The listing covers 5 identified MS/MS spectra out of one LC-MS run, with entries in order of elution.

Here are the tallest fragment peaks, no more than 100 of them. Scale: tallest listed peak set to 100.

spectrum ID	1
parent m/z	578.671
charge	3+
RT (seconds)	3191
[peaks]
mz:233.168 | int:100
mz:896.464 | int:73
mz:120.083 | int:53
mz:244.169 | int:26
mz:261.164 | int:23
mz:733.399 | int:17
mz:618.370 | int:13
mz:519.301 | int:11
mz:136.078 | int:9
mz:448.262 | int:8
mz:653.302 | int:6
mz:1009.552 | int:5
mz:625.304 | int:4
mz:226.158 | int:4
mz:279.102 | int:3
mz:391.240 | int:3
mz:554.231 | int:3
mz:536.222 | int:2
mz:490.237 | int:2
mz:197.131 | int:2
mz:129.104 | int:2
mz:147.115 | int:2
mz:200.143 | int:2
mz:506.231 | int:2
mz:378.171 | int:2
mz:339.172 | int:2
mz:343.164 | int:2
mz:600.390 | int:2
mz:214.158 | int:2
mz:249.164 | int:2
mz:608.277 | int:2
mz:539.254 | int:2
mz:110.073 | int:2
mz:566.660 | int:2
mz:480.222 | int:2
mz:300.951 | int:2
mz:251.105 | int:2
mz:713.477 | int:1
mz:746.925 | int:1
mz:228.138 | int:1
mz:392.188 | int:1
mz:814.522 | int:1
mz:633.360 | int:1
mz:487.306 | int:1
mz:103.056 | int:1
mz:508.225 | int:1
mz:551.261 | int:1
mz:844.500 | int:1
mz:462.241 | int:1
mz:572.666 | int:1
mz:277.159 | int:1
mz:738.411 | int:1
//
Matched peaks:
| m/z | ion |
|---|---|
| 487.31 | y4 |
| 600.39 | y5 |
| 713.48 | y6 |
| 814.52 | y7 |
| 633.36 | y11^2+ |
| 746.93 | y13^2+ |
| 738.41 | y13-17^2+ |
| 339.17 | b3-17 |
| 214.16 | a2 |
| 572.67 | prec-18^3+ |
| 110.07 | H immonium |
Ranking: {"QLNLENAHTIIAQLR": 0.90}
Theoretical neutral mass: 1732.9584 Da
Share of listed intensity explained: 4%
Cleavages seen: 6 of 14

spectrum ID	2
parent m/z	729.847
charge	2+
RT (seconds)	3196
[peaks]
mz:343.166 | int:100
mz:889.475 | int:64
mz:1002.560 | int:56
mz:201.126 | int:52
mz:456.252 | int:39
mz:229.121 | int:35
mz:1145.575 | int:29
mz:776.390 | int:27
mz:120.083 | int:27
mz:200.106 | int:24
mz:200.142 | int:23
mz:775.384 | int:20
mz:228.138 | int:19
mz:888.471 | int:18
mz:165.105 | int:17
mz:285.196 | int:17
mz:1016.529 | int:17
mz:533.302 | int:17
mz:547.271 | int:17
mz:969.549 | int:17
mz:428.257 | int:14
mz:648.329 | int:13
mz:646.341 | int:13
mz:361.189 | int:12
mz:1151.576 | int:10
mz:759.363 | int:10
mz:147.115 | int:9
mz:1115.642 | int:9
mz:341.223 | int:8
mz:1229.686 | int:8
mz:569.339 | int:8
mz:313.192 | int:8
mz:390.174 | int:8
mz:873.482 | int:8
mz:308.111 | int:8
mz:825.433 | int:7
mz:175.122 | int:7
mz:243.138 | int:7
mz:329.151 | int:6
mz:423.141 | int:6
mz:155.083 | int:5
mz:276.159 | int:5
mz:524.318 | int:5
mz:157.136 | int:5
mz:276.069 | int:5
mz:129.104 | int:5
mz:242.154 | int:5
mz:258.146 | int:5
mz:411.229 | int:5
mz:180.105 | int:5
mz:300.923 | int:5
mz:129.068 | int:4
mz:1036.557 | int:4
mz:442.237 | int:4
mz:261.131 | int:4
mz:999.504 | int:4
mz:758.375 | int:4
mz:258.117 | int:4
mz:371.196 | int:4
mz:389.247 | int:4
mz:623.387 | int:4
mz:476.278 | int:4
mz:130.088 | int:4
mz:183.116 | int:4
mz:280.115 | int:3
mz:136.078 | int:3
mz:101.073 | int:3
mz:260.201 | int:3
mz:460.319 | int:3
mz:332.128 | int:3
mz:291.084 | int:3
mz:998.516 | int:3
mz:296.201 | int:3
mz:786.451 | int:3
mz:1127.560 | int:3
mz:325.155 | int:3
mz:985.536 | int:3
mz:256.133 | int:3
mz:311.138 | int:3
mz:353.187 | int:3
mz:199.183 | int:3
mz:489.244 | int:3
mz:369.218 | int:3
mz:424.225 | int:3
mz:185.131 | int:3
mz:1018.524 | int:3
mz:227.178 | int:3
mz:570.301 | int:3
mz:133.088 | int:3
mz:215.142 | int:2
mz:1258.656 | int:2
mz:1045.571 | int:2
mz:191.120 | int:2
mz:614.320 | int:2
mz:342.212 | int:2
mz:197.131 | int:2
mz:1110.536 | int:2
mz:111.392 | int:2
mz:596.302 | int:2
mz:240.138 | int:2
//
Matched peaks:
| m/z | ion |
|---|---|
| 147.12 | y1 |
| 260.20 | y2 |
| 460.32 | y4 |
| 623.39 | y5 |
| 786.45 | y6 |
| 873.48 | y7 |
| 1036.56 | y8 |
| 1151.58 | y9 |
| 308.11 | b2 |
| 423.14 | b3 |
| 129.10 | y1-18 |
| 130.09 | y1-17 |
| 280.12 | a2 |
| 120.08 | F immonium |
| 136.08 | Y immonium |
Ranking: {"FC(+57.02)DYSYYSILK": 0.90}
Theoretical neutral mass: 1457.6537 Da
Share of listed intensity explained: 10%
Cleavages seen: 8 of 10
Probable co-eluting peptide: DINIILQDGSIEK [z=2] - b2 229.12, y2 276.16, b3 343.17, y3 389.25, b4 456.25, y4 476.28, y5 533.30, b5 569.34, y6 648.33, y7 776.39, y8 889.48, y9 1002.56, y10 1115.64, y11 1229.69

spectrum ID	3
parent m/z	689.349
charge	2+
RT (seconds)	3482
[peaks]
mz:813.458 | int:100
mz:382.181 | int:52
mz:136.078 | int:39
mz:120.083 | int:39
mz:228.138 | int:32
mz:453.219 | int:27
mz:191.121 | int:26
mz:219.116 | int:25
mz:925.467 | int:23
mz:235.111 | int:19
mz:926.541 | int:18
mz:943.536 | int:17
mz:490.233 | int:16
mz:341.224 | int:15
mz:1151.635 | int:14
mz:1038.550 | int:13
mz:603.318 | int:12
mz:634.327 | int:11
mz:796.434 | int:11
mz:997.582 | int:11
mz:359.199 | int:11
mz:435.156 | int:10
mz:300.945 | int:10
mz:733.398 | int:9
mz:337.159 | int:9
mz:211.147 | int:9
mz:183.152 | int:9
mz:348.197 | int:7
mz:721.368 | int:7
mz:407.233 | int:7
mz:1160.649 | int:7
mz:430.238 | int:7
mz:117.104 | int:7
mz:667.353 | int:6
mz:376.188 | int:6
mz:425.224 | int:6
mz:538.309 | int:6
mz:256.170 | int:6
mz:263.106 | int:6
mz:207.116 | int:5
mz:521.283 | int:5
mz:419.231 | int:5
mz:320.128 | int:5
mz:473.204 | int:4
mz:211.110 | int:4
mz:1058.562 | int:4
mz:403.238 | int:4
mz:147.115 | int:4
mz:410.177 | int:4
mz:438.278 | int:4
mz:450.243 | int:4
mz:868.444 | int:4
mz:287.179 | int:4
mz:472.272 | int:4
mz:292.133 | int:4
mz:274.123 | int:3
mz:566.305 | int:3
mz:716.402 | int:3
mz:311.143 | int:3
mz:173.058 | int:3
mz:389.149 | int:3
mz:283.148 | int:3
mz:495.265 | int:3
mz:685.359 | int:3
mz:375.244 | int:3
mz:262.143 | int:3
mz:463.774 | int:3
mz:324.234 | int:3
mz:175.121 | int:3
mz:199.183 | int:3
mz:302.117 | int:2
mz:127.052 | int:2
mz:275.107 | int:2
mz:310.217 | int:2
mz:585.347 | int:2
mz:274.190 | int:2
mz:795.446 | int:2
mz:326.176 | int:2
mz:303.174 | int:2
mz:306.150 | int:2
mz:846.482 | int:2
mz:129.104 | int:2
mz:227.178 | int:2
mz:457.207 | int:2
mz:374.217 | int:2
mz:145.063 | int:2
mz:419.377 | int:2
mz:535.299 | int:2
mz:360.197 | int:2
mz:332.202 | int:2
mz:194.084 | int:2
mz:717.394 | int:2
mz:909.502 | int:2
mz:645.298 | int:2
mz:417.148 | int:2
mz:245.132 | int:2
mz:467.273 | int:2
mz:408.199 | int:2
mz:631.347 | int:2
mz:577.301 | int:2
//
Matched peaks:
| m/z | ion |
|---|---|
| 147.12 | y1 |
| 262.14 | y2 |
| 359.20 | y3 |
| 430.24 | y4 |
| 577.30 | y5 |
| 634.33 | y6 |
| 733.40 | y7 |
| 846.48 | y8 |
| 943.54 | y9 |
| 472.27 | y9^2+ |
| 1058.56 | y10 |
| 603.32 | y11^2+ |
| 173.06 | b2 |
| 320.13 | b3 |
| 435.16 | b4 |
| 645.30 | b6 |
| 129.10 | y1-18 |
| 302.12 | b3-18 |
| 417.15 | b4-18 |
| 145.06 | a2 |
| 292.13 | a3 |
| 120.08 | F immonium |
Ranking: {"DGFDPIVGFAPDK": 0.99}
Theoretical neutral mass: 1376.6612 Da
Share of listed intensity explained: 19%
Cleavages seen: 11 of 12
Probable co-eluting peptide: AFYALPLLNNDK [z=2] - b2 219.12, y3 376.19, b3 382.18, b4 453.22, y4 490.23, b5 566.31, y6 716.40, y7 813.46, y8 926.54, y9 997.58, y10 1160.65

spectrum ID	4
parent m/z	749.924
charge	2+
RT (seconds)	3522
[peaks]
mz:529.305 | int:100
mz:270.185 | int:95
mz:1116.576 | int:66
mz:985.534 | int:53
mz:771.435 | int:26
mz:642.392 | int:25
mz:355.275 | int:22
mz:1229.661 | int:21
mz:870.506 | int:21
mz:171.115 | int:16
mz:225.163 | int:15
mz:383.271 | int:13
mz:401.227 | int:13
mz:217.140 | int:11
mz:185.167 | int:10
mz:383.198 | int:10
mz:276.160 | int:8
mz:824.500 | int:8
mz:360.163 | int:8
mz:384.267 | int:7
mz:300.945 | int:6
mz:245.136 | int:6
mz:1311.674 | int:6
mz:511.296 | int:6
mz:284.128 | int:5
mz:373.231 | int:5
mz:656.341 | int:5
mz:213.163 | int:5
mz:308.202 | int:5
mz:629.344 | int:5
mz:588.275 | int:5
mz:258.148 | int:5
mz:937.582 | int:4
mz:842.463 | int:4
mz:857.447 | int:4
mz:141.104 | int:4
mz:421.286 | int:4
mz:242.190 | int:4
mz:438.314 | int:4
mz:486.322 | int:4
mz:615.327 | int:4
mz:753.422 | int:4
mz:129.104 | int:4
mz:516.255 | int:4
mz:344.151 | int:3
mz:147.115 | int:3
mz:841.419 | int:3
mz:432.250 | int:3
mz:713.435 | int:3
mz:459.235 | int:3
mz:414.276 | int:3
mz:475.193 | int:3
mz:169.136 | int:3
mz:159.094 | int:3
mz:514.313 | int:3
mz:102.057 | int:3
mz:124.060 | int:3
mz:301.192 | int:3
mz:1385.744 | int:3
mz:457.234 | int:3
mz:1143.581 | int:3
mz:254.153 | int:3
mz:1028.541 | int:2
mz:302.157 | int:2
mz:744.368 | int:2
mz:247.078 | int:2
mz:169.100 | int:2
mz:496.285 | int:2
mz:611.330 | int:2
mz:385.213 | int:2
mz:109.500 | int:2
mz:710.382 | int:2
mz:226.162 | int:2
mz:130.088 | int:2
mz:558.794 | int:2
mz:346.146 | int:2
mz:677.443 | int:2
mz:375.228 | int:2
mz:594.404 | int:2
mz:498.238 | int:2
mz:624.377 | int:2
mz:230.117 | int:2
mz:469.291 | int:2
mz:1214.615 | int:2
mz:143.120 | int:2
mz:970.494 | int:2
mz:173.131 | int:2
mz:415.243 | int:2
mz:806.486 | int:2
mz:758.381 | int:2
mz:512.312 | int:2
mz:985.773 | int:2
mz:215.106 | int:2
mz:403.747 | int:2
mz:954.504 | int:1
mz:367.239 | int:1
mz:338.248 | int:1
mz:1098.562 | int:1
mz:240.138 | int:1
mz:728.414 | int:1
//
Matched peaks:
| m/z | ion |
|---|---|
| 147.12 | y1 |
| 276.16 | y2 |
| 375.23 | y3 |
| 432.25 | y4 |
| 529.31 | y5 |
| 642.39 | y6 |
| 771.44 | y7 |
| 870.51 | y8 |
| 985.53 | y9 |
| 1116.58 | y10 |
| 558.79 | y10^2+ |
| 1229.66 | y11 |
| 615.33 | y11^2+ |
| 1385.74 | y13 |
| 171.12 | b2 |
| 270.19 | b3 |
| 383.27 | b4 |
| 514.31 | b5 |
| 629.34 | b6 |
| 728.41 | b7 |
| 857.45 | b8 |
| 129.10 | y1-18 |
| 130.09 | y1-17 |
| 258.15 | y2-18 |
| 511.30 | y5-18 |
| 624.38 | y6-18 |
| 753.42 | y7-18 |
| 1098.56 | y10-18 |
| 611.33 | b6-18 |
| 143.12 | a2 |
| 242.19 | a3 |
| 355.28 | a4 |
| 185.17 | internal VI-28 |
| 213.16 | internal VI |
| 215.11 | internal DV |
| 217.14 | internal IM-28 |
| 245.14 | internal IM |
| 247.08 | internal MD |
| 254.15 | internal PGV |
| 344.15 | internal DVE |
| 346.15 | internal MDV |
| 360.16 | internal IMD |
| 367.24 | internal LPGV |
| 383.20 | internal PGVE |
| 401.23 | internal GVIM |
| 457.23 | internal DVEL |
| 459.24 | internal VIMD |
| 475.19 | internal MDVE |
| 102.06 | E immonium |
Ranking: {"LGVIMDVELPGVEK": 0.99}
Theoretical neutral mass: 1497.8113 Da
Share of listed intensity explained: 78%
Cleavages seen: 13 of 13

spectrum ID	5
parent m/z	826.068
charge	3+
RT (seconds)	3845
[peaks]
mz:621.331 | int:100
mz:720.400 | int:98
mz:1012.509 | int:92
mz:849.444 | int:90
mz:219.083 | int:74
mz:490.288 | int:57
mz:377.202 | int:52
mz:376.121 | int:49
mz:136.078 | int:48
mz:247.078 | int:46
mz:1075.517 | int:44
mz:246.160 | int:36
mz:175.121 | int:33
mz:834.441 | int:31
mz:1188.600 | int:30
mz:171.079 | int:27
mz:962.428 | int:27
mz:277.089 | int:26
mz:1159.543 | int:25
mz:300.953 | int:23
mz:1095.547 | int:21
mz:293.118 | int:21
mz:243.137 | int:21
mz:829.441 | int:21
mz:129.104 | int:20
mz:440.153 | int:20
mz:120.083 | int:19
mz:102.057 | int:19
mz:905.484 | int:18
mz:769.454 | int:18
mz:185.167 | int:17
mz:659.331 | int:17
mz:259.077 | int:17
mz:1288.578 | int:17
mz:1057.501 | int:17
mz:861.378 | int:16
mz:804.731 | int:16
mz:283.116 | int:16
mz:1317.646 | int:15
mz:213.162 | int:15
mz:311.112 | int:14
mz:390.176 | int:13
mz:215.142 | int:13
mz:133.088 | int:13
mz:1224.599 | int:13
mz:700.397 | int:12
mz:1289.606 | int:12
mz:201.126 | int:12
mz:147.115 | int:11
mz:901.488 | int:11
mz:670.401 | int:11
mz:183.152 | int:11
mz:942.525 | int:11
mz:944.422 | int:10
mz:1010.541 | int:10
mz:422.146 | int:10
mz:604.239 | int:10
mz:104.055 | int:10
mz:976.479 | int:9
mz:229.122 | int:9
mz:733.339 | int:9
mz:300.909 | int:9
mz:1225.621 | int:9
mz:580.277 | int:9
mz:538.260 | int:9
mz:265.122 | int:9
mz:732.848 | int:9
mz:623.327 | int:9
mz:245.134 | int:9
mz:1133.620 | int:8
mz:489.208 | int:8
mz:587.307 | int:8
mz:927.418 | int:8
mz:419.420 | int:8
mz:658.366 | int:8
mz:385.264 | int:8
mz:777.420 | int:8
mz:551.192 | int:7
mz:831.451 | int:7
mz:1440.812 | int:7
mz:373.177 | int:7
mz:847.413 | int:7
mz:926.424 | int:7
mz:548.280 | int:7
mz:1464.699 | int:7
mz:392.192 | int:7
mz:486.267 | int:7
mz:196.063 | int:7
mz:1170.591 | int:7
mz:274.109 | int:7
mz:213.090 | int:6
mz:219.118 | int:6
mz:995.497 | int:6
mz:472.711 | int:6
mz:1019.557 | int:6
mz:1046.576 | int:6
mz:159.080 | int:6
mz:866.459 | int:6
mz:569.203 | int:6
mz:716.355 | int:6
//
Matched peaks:
| m/z | ion |
|---|---|
| 175.12 | y1 |
| 246.16 | y2 |
| 377.20 | y3 |
| 490.29 | y4 |
| 621.33 | y5 |
| 720.40 | y6 |
| 849.44 | y7 |
| 1012.51 | y8 |
| 1159.54 | y9 |
| 580.28 | y9^2+ |
| 247.08 | b2 |
| 376.12 | b3 |
| 489.21 | b4 |
| 604.24 | b5 |
| 861.38 | b7 |
| 962.43 | b8 |
| 1075.52 | b9 |
| 538.26 | b9^2+ |
| 1188.60 | b10 |
| 1317.65 | b11 |
| 659.33 | b11^2+ |
| 732.85 | b12^2+ |
| 1095.55 | y9-64 |
| 548.28 | y9-64^2+ |
| 1224.60 | y10-64 |
| 944.42 | b8-18 |
| 472.71 | b8-18^2+ |
| 1057.50 | b9-18 |
| 1170.59 | b10-18 |
| 219.08 | a2 |
| 804.73 | prec-64^3+ |
| 201.13 | internal LD-28 |
| 215.14 | internal TL |
| 229.12 | internal LD |
| 243.14 | internal EL |
| 245.13 | internal ML |
| 259.08 | internal EM(+15.99)-18 |
| 265.12 | internal YE-28 |
| 277.09 | internal EM(+15.99) |
| 283.12 | internal M(+15.99)Y-28 |
| 293.12 | internal YE |
| 311.11 | internal M(+15.99)Y |
| 373.18 | internal DKE |
| 390.18 | internal LEM(+15.99) |
| 422.15 | internal EM(+15.99)Y-18 |
| 440.15 | internal EM(+15.99)Y |
| 486.27 | internal ELDK |
| 569.20 | internal EM(+15.99)YE |
| 102.06 | E immonium |
| 104.06 | M immonium |
| 136.08 | Y immonium |
Ranking: {"DMELDKETLLEM(+15.99)YEVMLMAR": 0.99}
Theoretical neutral mass: 2475.1405 Da
Share of listed intensity explained: 71%
Cleavages seen: 17 of 19

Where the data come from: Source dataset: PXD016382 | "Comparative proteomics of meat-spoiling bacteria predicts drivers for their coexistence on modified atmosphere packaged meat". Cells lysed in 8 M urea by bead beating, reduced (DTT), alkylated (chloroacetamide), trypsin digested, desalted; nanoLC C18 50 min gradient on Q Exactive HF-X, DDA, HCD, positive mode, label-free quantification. Recorded for this sample: material: bacterial cells; medium: meat simulation medium; time: exponential growth phase. Proteins were subjected to digestion with trypsin. Fragmentation: HCD; instrument: Q Exactive HF-X.